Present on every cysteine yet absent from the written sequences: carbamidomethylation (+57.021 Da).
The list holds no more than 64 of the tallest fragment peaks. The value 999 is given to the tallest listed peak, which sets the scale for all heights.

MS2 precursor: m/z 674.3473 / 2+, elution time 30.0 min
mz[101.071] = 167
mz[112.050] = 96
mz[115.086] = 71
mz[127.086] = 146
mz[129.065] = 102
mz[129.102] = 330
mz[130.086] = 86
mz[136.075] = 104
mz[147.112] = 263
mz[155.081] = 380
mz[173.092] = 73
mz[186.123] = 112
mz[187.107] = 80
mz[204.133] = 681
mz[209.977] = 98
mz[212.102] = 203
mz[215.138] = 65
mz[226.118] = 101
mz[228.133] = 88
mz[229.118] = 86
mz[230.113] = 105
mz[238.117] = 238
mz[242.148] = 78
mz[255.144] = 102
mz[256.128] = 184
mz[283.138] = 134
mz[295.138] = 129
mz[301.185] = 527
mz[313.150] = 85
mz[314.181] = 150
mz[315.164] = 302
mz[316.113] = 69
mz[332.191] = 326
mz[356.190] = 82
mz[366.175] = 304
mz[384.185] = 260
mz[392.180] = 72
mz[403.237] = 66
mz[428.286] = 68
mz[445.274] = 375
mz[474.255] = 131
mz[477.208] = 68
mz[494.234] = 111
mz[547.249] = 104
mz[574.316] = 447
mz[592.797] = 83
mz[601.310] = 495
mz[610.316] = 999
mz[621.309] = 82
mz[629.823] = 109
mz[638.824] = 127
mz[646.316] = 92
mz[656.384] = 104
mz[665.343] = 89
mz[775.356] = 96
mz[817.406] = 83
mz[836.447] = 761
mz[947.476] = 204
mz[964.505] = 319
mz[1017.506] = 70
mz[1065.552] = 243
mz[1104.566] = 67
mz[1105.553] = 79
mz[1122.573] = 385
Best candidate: AGPGTQYVELQGK
Assignment confidence: 0.99
Elemental formula: C59H94N16O20
Explained intensity: 83%
Cleavages seen: 11 of 12
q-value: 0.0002
Precursor neutral mass: 1346.680 Da
Peptide ends: one end was not made by the enzyme
Order taken from the database: Y7-V8
Peak labels: 101.071 -> a2, 127.086 -> int(GP-28), 129.065 -> b2, 129.102 -> y1-18, 130.086 -> y1-17, 136.075 -> imm Y, 147.112 -> y1, 155.081 -> int(GP), 186.123 -> y2-18, 187.107 -> y2-17, 204.133 -> y2, 212.102 -> int(GPG), 226.118 -> b3, 229.118 -> int(VE), 230.113 -> int(TQ), 238.117 -> int(PGT-18), 242.148 -> int(LQ), 255.144 -> a4, 256.128 -> int(PGT), 283.138 -> b4, 313.150 -> int(GPGT), 314.181 -> y3-18, 315.164 -> y3-17, 332.191 -> y3, 356.190 -> a5, 366.175 -> b5-18, 384.185 -> b5, 392.180 -> int(YVE), 445.274 -> y4, 494.234 -> b6-18, 547.249 -> int(PGTQY), 574.316 -> y5, 601.310 -> y11-18^2+, 610.316 -> y11^2+, 629.823 -> y12-18^2+, 638.824 -> y12^2+, 646.316 -> int(PGTQYV), 665.343 -> precursor-18^2+, 836.447 -> y7, 947.476 -> y8-17, 964.505 -> y8, 1065.552 -> y9, 1104.566 -> y10-18, 1105.553 -> y10-17, 1122.573 -> y10

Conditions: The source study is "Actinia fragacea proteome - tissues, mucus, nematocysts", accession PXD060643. The sample comes from Actinia fragacea. Recorded for this sample: extract: SDT buffer protein extract, trypsin digest. Digestion of the proteins employed trypsin. Acquired on Q Exactive HF.